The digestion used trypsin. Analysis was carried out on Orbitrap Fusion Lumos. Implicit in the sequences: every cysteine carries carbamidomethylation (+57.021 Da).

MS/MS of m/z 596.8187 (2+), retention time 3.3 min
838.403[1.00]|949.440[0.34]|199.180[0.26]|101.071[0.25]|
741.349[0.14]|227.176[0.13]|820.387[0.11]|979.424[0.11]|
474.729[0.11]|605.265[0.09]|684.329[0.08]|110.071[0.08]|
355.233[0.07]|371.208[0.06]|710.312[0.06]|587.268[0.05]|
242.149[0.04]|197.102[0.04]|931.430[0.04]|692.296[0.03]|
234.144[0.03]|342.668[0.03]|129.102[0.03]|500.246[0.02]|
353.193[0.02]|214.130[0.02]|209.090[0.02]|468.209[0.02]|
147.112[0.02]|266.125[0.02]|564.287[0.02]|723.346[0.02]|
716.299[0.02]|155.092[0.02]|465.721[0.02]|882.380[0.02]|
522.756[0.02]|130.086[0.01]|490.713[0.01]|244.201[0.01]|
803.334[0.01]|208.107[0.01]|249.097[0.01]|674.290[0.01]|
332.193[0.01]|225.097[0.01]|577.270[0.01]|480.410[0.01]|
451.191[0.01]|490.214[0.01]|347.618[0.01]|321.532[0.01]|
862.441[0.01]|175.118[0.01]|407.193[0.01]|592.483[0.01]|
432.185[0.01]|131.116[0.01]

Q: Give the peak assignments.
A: y1 at 147.112 | y2 at 234.144 | y4 at 500.246 | y6 at 684.329 | y6(2+) at 342.668 | y7 at 741.349 | y8 at 838.403 | b2 at 227.176 | b3 at 355.233 | y1-H2O at 129.102 | y1-NH3 at 130.086 | y3-H2O at 353.193 | y7-H2O at 723.346 | y8-H2O at 820.387 | y9-NH3 at 949.440 | y9-H2O(2+) at 474.729 | a2 at 199.180 | internal HS-CO at 197.102 | internal HS at 225.097 | internal LQ at 242.149 | internal PSEH at 451.191 | internal PGPSE at 468.209 | internal PGPSEH at 605.265 | imm(Q) at 101.071 | imm(H) at 110.071

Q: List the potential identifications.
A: LLQPGPSEHSK (prob. 0.99)

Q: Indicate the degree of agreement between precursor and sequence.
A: Compared with the calculated m/z (596.8197), the error amounts to -1.6 ppm.